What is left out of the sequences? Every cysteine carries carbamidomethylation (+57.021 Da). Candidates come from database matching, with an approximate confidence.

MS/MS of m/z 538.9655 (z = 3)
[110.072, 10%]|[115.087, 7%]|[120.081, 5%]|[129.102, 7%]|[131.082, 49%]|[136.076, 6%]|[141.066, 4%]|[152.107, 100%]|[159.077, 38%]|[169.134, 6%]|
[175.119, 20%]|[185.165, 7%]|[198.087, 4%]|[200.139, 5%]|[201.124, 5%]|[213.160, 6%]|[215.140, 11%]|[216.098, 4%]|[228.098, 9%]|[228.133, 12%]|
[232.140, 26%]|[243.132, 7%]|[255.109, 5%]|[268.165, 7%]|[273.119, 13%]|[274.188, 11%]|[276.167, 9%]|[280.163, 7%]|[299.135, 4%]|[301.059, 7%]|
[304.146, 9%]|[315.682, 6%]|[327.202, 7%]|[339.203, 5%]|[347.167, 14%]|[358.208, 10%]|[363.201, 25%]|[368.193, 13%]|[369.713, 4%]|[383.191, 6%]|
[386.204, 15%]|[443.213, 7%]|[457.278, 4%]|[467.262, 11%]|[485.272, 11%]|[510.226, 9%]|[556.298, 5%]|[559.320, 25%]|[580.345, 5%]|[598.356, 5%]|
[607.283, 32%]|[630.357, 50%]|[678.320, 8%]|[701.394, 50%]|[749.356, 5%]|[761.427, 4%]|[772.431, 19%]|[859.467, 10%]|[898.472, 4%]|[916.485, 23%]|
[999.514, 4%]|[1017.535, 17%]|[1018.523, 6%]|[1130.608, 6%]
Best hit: SAGGIVLTGSAAAK[Crotonyl]STR
Posterior probability: 0.99
Other candidates: n/a
Mods: crotonylation on K14; Chemical formula: C68H119N21O24; Mass error: +0.6 ppm; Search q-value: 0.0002; Protein's organism: Escherichia coli; Neutral mass: 1613.875 Da; Residues the ladder does not order: S1-A2
Peak assignments: 175.119 -> y1, 276.167 -> y2, 363.201 -> y3, 559.320 -> y4, 280.163 -> y4 2+, 630.357 -> y5, 315.682 -> y5 2+, 701.394 -> y6, 772.431 -> y7, 859.467 -> y8, 916.485 -> y9, 1017.535 -> y10, 1130.608 -> y11, 159.077 -> b2, 216.098 -> b3, 273.119 -> b4, 386.204 -> b5, 485.272 -> b6, 598.356 -> b7, 898.472 -> y9-H2O, 999.514 -> y10-H2O, 141.066 -> b2-H2O, 198.087 -> b3-H2O, 255.109 -> b4-H2O, 368.193 -> b5-H2O, 467.262 -> b6-H2O, 580.345 -> b7-H2O, 131.082 -> a2, 358.208 -> a5, 457.278 -> a6, 185.165 -> int(IV-CO), 213.160 -> int(IV), 215.140 -> int(LT), 228.133 -> int(GGI), 268.165 -> int(AK[Crotonyl]), 327.202 -> int(GGIV), 339.203 -> int(AAK[Crotonyl])

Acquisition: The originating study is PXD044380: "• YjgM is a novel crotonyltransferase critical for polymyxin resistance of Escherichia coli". The specimen is from Escherichia coli. Experimental condition: material: whole-cell protein; genotype: wild type; extract: crotonyl-lysine peptide enrichment. Proteins were cut into peptides with trypsin. MS/MS on Q Exactive, fragmentation by HCD.